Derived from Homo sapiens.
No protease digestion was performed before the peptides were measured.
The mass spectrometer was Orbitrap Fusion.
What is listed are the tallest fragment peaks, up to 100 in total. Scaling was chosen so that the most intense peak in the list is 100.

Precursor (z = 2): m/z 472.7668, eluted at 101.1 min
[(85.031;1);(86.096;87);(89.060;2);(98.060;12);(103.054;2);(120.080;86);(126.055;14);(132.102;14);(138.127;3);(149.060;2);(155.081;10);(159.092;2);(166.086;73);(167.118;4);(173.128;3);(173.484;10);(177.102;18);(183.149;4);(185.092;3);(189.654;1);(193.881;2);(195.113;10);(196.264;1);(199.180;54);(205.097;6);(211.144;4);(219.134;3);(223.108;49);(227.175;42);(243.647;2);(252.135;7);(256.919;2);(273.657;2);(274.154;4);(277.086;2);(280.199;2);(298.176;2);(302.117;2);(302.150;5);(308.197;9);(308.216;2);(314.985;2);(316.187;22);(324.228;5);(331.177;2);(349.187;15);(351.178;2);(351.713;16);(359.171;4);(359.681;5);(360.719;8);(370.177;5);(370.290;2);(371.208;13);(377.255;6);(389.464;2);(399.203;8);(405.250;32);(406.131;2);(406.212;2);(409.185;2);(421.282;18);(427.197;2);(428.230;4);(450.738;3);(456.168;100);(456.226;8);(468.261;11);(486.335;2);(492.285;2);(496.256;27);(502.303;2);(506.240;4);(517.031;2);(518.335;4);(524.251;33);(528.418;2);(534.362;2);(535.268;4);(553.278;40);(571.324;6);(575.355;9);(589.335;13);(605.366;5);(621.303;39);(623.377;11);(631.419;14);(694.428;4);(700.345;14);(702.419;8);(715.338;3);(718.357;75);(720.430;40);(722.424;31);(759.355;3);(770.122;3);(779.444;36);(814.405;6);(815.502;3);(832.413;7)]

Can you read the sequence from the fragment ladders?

The precursor is at m/z 472.7668, its charge is 2+, and its neutral mass is 943.519 Da.

The y series goes from the C-terminus, and its starting value is water plus a proton (19.018):
y1 166.086: +147.068 = F
y2 223.108: +57.022 = G
y3 370.177: +147.069 = F
y4 427.197: +57.020 = G
y5 524.251: +97.054 = P
y6 621.303: +97.052 = P
y7 718.357: +97.054 = P
From the final y ion to the full peptide (MH+): 226.17 = possibly L/I + L/I

The b series is read from the N-terminus and starts from a proton (1.007):
b2 227.175: +226.168 = possibly L/I + L/I
b3 324.228: +97.053 = P
b4 421.282: +97.054 = P
b5 518.335: +97.053 = P
b6 575.355: +57.020 = G
b7 722.424: +147.069 = F
b8 779.444: +57.020 = G
Gap between the last b ion and the whole peptide (MH+, less water): 147.07 = F

Reading, N- to C-terminus: {226.168}PPPGFGF (unresolved stretches are given as masses).

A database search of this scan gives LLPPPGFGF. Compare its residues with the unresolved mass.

The gap of 226.168 is LL, calculated 226.168.
Its calculated mass is 943.517 Da, and the precursor gives 943.519.

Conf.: 99%
Labelled peaks: 86.10 [immonium L/I]; 120.08 [immonium F]; 718.36 [y7]; 166.09 [y1]; 199.18 [a2]; 223.11 [y2]; 227.18 [b2]; 553.28 [int. PPPGFG]; 621.30 [y6]; 779.44 [b8]; 524.25 [y5]; 405.25 [int. LPPP]; 722.42 [b7]; 496.26 [int. PPPGF]; 421.28 [b4]; 349.19 [int. PPPG]; 195.11 [int. PP]; 155.08 [int. PG]; 575.36 [b6]; 308.20 [int. LPP]; 456.23 [int. PPGFG]; 399.20 [int. PPGF]; 252.14 [int. PPG]; 205.10 [y2-H2O]; 302.15 [int. PGF]; 370.18 [y3]; 324.23 [b3]; 167.12 [int. PP-CO]; 183.15 [int. LP-CO]; 518.34 [b5]; 694.43 [a7]; 211.14 [int. LP]; 359.17 [int. PGFG]; 427.20 [y4]; 409.19 [y4-H2O]